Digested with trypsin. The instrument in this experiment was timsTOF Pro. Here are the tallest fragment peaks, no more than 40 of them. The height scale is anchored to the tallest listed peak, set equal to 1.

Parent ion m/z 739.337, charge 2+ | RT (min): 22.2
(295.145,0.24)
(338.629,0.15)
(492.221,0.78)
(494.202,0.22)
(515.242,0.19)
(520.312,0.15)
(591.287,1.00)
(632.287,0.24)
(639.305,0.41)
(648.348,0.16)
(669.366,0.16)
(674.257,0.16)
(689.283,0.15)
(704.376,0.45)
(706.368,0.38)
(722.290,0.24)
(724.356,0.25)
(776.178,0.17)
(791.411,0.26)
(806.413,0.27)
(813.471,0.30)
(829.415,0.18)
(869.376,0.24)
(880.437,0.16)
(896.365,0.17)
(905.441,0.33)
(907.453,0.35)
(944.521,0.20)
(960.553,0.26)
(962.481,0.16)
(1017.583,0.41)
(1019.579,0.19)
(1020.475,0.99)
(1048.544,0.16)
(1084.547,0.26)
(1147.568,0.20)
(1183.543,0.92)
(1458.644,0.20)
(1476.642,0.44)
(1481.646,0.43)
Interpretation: FFYDNSLVEGMR 99%
Modifications: none; Bonds covered: 7 of 11; Neutral mass: 1476.659 Da; Peptide ends: one end was not made by the enzyme
Annotated peaks:
- b2, 295.145
- y4, 492.221
- y5, 591.287
- y6, 704.376
- y7, 791.411
- b7-H2O, 869.376
- y8, 905.441
- y9, 1020.475
- y10, 1183.543